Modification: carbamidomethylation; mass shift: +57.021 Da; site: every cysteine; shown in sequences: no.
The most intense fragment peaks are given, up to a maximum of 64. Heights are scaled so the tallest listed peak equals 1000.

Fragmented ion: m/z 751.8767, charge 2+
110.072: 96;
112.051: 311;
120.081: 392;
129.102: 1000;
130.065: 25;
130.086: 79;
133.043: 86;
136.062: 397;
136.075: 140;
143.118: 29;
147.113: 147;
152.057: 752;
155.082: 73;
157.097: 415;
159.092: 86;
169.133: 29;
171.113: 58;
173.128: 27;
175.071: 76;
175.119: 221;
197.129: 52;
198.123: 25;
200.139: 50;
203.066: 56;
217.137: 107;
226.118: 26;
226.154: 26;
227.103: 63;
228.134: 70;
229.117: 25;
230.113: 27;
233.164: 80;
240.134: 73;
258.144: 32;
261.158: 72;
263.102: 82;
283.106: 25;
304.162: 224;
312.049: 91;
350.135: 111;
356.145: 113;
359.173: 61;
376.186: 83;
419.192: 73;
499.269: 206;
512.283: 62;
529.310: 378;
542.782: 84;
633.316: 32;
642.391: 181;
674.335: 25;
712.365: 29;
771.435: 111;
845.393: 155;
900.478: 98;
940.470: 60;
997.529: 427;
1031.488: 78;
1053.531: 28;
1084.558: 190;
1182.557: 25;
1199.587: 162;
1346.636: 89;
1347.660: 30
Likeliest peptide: [Carbamyl]-IFDSPEELPKER 99%
Precursor mass error: -1.6 ppm; Explained intensity: 57%; Taxon: Homo sapiens; Neutral mass: 1501.739 Da; Residues the ladder does not order: P9-K10
Peaks accounted for:
110.072: 96 "unknown";
112.051: 311 "unknown";
120.081: 392 "immonium F";
129.102: 1000 "a1+";
130.065: 25 "unknown";
130.086: 79 "unknown";
133.043: 86 "unknown";
136.062: 397 "unknown";
136.075: 140 "unknown";
143.118: 29 "unknown";
147.113: 147 "unknown";
152.057: 752 "unknown";
155.082: 73 "unknown";
157.097: 415 "b1+";
159.092: 86 "unknown";
169.133: 29 "unknown";
171.113: 58 "unknown";
173.128: 27 "unknown";
175.071: 76 "int DS-CO";
175.119: 221 "y1+";
197.129: 52 "unknown";
198.123: 25 "unknown";
200.139: 50 "unknown";
203.066: 56 "int DS";
217.137: 107 "unknown";
226.118: 26 "unknown";
226.154: 26 "int PK";
227.103: 63 "int PE";
228.134: 70 "unknown";
229.117: 25 "unknown";
230.113: 27 "unknown";
233.164: 80 "unknown";
240.134: 73 "int KE-H2O";
258.144: 32 "int KE";
261.158: 72 "unknown";
263.102: 82 "int FD";
283.106: 25 "unknown";
304.162: 224 "b2+";
312.049: 91 "unknown";
350.135: 111 "int FDS";
356.145: 113 "int PEE";
359.173: 61 "unknown";
376.186: 83 "unknown";
419.192: 73 "b3+";
499.269: 206 "y8++";
512.283: 62 "y4-NH3+";
529.310: 378 "y4+";
542.782: 84 "y9++";
633.316: 32 "unknown";
642.391: 181 "y5+";
674.335: 25 "unknown";
712.365: 29 "unknown";
771.435: 111 "y6+";
845.393: 155 "unknown";
900.478: 98 "y7+";
940.470: 60 "unknown";
997.529: 427 "y8+";
1031.488: 78 "unknown";
1053.531: 28 "unknown";
1084.558: 190 "y9+";
1182.557: 25 "b10-NH3+";
1199.587: 162 "b10+";
1346.636: 89 "unknown";
1347.660: 30 "unknown"

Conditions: This sample is of Homo sapiens origin. Recorded for this sample: material: lung tissue; clinical group: lung squamous cell carcinoma tumor; method: label-free LC-MS/MS, Q Exactive, basic reversed-phase fractionation; fraction: bRPLC fraction 05. Proteolysis: trypsin. Fragmentation type: HCD.